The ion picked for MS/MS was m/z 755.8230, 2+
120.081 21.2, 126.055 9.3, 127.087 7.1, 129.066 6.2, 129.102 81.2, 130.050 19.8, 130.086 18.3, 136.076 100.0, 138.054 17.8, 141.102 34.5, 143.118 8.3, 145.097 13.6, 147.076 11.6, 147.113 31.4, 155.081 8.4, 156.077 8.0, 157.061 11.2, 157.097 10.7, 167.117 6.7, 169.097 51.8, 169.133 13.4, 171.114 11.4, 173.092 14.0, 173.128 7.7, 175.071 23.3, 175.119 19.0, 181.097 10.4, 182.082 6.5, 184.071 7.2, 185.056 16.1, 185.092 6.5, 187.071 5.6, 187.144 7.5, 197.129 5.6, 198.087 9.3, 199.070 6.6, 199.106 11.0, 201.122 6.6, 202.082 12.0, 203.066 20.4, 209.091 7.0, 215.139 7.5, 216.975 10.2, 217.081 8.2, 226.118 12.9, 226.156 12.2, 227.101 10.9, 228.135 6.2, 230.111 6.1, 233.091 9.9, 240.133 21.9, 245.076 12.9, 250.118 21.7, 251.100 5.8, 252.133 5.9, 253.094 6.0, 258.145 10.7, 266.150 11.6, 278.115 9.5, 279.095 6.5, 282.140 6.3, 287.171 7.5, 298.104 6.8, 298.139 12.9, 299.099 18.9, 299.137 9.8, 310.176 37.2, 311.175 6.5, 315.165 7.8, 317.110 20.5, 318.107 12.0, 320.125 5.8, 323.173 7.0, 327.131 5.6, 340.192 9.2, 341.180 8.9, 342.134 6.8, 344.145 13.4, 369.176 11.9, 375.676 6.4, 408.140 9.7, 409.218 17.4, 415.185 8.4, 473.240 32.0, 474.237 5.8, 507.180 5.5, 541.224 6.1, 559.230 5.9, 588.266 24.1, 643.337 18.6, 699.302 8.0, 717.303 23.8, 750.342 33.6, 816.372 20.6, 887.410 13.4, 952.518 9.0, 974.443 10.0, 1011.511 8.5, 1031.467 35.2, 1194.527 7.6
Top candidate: DSNYGSAVEDYYK
P(correct): 99%
Modified residues: none
Chemical formula: C66H91N15O26
Theoretical neutral mass: 1509.6260 Da
Observed mass: 1509.631 Da
Cleavage: one end was not made by the enzyme
Assignments:
136.08 Imm-Y
129.10 y1-H2O
310.18 y2
1031.47 y9
473.24 y3
147.11 y1
588.27 y4
717.30 y5
175.07 a2
240.13 int(SAV-H2O)
816.37 y6
317.11 b3
203.07 b2
299.10 b3-H2O
130.09 y1-NH3
185.06 b2-H2O
887.41 y7
344.15 int(VED)
258.15 int(SAV)
974.44 y8
408.14 int(EDY)
699.30 y5-H2O
315.17 int(GSAV)
1194.53 y10

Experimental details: Enzymatic digestion was performed using trypsin. Measured on Q Exactive HF.